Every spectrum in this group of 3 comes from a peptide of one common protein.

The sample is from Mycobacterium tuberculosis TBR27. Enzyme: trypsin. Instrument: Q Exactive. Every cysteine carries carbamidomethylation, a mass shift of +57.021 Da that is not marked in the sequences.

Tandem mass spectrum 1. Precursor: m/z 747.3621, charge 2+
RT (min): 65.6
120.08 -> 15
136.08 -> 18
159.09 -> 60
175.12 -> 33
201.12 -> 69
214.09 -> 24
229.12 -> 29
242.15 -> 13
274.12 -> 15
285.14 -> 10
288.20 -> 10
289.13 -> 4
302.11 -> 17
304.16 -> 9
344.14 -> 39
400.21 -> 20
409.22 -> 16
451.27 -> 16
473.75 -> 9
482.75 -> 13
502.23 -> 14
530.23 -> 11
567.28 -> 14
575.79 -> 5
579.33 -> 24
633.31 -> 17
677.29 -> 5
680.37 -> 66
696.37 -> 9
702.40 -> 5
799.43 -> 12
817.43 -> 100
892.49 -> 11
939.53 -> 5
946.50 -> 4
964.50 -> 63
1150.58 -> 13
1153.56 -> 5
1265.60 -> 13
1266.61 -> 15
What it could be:
  DIDWFHTQYLR: 99%
Identified fragments: 175.12 y(1); 288.20 y(2); 451.27 y(3); 579.33 y(4); 680.37 y(5); 817.43 y(6); 409.22 y(6)++; 964.50 y(7); 482.75 y(7)++; 1150.58 y(8); 575.79 y(8)++; 1265.60 y(9); 633.31 y(9)++; 229.12 b(2); 344.14 b(3); 530.23 b(4); 677.29 b(5); 799.43 y(6)-H2O; 400.21 y(6)-H2O++; 473.75 y(7)-H2O++; 567.28 y(8)-NH3++; 201.12 a(2); 502.23 a(4); 274.12 DW-CO internal; 285.14 FH internal; 302.11 DW internal; 120.08 imm. F; 136.08 imm. Y; 159.09 imm. W; 1266.61 y(9) iso1

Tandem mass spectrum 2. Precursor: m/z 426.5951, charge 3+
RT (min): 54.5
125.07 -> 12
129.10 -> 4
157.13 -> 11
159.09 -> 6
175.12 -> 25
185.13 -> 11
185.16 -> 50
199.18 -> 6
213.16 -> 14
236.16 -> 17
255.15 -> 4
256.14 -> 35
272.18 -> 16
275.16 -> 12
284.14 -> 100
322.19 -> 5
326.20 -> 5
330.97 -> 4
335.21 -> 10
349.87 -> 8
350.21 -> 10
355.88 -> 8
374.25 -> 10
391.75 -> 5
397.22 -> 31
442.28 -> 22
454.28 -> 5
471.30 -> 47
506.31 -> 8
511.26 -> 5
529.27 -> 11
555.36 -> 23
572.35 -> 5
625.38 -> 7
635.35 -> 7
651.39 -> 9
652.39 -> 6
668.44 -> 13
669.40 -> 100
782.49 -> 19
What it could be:
  VLPWIPTPAKR: 99%
Identified fragments: 175.12 y(1); 374.25 y(3); 471.30 y(4); 236.16 y(4)++; 572.35 y(5); 669.40 y(6); 335.21 y(6)++; 782.49 y(7); 391.75 y(7)++; 355.88 y(9)+++; 213.16 b(2); 454.28 y(4)-NH3; 651.39 y(6)-H2O; 326.20 y(6)-H2O++; 185.16 a(2); 256.14 PW-CO internal; 284.14 PW internal; 397.22 LPW internal; 159.09 imm. W; 652.39 y(6)-H2O iso1

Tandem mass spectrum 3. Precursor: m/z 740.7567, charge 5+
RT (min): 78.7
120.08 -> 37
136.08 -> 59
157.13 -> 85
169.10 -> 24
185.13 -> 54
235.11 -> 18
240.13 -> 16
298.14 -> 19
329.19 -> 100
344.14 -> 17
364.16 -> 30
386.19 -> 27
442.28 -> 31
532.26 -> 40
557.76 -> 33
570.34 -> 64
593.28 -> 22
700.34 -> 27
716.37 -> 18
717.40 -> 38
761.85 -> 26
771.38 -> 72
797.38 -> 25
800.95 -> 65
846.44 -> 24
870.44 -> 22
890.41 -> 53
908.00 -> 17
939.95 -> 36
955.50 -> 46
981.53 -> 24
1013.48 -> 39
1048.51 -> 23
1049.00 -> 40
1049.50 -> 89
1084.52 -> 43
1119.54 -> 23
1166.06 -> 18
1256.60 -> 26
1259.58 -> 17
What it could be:
  LAPEHPAPAAVEDAYAAFVWAHEHASDEFGALPGR: 99%
Identified fragments: 329.19 y(3); 442.28 y(4); 570.34 y(6); 717.40 y(7); 846.44 y(8); 1048.51 y(10); 1119.54 y(11); 1256.60 y(12); 761.85 y(14)++; 797.38 y(15)++; 890.41 y(16)++; 939.95 y(17)++; 1013.48 y(18)++; 1049.00 y(19)++; 1084.52 y(20)++; 1166.06 y(21)++; 185.13 b(2); 716.37 b(7); 955.50 b(10); 157.13 a(2); 169.10 AP internal; 235.11 AY internal; 240.13 APA internal; 298.14 APE internal; 344.14 VED internal; 364.16 PEH internal; 532.26 PEHPA internal; 120.08 imm. F; 136.08 imm. Y; 1049.50 y(19)++ iso1

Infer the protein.
Carboxylic ester hydrolase LipN (lipN, P95125).

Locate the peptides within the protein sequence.
VLPWIPTPAKR (36-46), LAPEHPAPAAVEDAYAAFVWAHEHASDEFGALPGR (175-209), DIDWFHTQYLR (273-283).

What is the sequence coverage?
57 out of 376 residues (15%).